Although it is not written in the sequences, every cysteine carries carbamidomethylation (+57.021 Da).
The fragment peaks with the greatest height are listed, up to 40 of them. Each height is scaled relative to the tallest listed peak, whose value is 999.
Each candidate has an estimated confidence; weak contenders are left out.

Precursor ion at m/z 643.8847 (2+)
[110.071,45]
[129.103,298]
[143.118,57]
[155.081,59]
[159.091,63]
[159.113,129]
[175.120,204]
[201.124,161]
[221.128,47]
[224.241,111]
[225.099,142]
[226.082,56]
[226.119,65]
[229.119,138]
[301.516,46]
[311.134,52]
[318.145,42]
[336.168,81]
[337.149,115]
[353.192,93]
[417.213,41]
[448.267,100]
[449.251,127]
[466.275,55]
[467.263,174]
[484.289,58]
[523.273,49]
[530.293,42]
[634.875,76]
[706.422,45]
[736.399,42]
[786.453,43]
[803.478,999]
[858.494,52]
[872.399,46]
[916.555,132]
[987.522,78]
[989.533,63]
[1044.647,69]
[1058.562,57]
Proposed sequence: QNKLPGYVLVR
Probability correct: 0.99
Other possibilities: nothing close
Formula: C59H99N17O15
Calculated mass: 1285.7507 Da
Bonds covered: 5 of 10
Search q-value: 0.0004
Source protein: Transcription termination/antitermination protein NusG (nusG, A0ABY6IDK1)
Protein positions: 157-167
Taxon: Streptomyces peucetius
Stretches of unproven order: Q1-N2, G6-V10
Interpreted peaks:
[110.071,45] [?]
[129.103,298] [?]
[143.118,57] [?]
[155.081,59] [PG internal]
[159.091,63] [?]
[159.113,129] [?]
[175.120,204] [y1]
[201.124,161] [?]
[221.128,47] [?]
[224.241,111] [?]
[225.099,142] [b2-18]
[226.082,56] [b2-17]
[226.119,65] [?]
[229.119,138] [?]
[301.516,46] [?]
[311.134,52] [?]
[318.145,42] [PGY internal]
[336.168,81] [?]
[337.149,115] [?]
[353.192,93] [b3-18]
[417.213,41] [PGYV internal]
[448.267,100] [?]
[449.251,127] [?]
[466.275,55] [b4-18]
[467.263,174] [b4-17]
[484.289,58] [b4]
[523.273,49] [?]
[530.293,42] [PGYVL internal]
[634.875,76] [precursor-18(2+)]
[706.422,45] [y6]
[736.399,42] [?]
[786.453,43] [y7-17]
[803.478,999] [y7]
[858.494,52] [?]
[872.399,46] [?]
[916.555,132] [y8]
[987.522,78] [?]
[989.533,63] [?]
[1044.647,69] [y9]
[1058.562,57] [?]

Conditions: Sampled organism(s): Streptomyces peucetius subsp. caesius. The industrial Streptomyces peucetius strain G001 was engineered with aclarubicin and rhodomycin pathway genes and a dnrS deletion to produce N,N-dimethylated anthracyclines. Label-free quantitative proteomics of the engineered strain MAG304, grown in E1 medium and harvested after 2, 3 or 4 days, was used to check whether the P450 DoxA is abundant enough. Digested with trypsin. Acquired on Q Exactive HF with HCD.